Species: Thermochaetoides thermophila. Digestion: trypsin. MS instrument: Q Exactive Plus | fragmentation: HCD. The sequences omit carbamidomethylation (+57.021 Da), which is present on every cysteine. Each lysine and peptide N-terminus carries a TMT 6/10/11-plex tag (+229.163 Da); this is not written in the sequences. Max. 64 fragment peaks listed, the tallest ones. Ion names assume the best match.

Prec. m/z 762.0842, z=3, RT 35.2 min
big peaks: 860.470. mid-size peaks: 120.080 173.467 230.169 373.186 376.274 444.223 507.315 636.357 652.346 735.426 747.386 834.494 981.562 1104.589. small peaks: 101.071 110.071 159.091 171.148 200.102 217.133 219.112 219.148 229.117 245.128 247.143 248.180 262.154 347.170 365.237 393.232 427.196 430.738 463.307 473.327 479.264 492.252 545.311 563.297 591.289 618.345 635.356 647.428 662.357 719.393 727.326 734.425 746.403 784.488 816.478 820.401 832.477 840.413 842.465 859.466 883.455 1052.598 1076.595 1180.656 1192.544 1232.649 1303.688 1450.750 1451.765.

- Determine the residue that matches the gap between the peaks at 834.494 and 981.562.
  The observed gap, 147.068, agrees with the residue mass of phenylalanine (F), 147.068.

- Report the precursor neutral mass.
  2283.231 Da = 3 × (m/z − 1.00728).

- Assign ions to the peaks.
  {"376.274": "y1+", "507.315": "y2+", "636.357": "y3+", "735.426": "y4+", "834.494": "y5+", "981.562": "y6+", "1052.598": "y7+", "1180.656": "y8+", "393.232": "b1+", "618.345": "b3+", "747.386": "b4+", "860.470": "b5+", "1104.589": "b7+", "1232.649": "b8+", "1303.688": "b9+", "1450.750": "b10+", "816.478": "y5-H2O+", "842.465": "b5-H2O+", "365.237": "a1+", "719.393": "a4+", "832.477": "a5+", "1076.595": "a7+", "200.102": "int. QA", "217.133": "int. PF-CO", "219.112": "int. AF", "219.148": "int. FV-CO", "229.117": "int. VE", "245.128": "int. PF", "247.143": "int. FV", "347.170": "int. FQA", "373.186": "int. PFQ", "444.223": "int. PFQA", "591.289": "int. PFQAF", "101.071": "immonium Q", "120.080": "immonium F", "230.169": "intact tag", "1451.765": "b10+ isotope"}

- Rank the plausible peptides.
  YPQELPFQAFVVEMK
Match probability: 0.99
Other contenders: n/a

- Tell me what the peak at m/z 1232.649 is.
  Assignment for m/z 1232.649: b8+, i.e. the first 8 residues (YPQELPFQ), charge 1+.

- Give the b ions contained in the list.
  b1, b3, b4, b5, b7, b8, b9 and b10.